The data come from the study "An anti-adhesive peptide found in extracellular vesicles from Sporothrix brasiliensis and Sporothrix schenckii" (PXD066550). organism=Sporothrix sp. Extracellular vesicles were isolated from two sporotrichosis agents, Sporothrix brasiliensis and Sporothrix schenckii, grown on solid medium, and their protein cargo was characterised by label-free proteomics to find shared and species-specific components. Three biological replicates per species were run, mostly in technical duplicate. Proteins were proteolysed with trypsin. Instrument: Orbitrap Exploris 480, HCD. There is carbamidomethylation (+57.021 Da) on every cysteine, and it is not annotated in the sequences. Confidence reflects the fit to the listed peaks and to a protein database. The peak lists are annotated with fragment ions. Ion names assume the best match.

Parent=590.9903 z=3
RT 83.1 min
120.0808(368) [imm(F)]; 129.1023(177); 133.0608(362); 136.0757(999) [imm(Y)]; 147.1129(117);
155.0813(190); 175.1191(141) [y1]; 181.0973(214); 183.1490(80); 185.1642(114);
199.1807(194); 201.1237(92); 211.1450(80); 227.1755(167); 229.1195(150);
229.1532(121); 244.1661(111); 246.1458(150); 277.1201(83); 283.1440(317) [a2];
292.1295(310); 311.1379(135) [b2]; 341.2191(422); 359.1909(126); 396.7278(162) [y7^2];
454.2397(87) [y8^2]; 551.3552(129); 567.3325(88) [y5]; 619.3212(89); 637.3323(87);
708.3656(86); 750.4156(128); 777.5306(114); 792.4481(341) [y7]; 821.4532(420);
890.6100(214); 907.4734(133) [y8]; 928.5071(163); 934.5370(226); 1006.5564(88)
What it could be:
#1 YFEVILVDPQHAAIR (90%)
PTMs: none; Chemical formula: C83H127N21O22; Error: +1.5 ppm; Matched intensity: 36%; Backbone bonds with an ion: 5 of 14; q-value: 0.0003; Neutral mass: 1769.949 Da; Order taken from the database: Y1-F2, E3-V7, P9-Q10, H11-I14